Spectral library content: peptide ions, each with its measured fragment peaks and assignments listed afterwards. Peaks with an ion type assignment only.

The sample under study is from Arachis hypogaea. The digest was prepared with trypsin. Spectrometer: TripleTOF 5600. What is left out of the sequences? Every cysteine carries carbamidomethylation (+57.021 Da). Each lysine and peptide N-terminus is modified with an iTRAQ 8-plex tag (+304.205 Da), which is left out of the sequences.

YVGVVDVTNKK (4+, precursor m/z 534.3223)
305.211 35 cleaved tag
371.190 6 GVVD internal
440.278 39 a(1)
451.319 52 y(1)
468.276 100 b(1)
539.352 6 a(2)
567.351 16 b(2)
599.387 7 y(5)²⁺
624.357 93 b(3)
648.392 7 y(6)-NH3²⁺
723.425 36 b(4)
794.498 9 a(5)
822.495 17 b(5)
883.607 9 y(2)
937.510 14 b(6)
997.651 12 y(3)
1098.710 17 y(4)
1312.801 21 y(6)
1411.878 10 y(7)
ID confidence: 0.99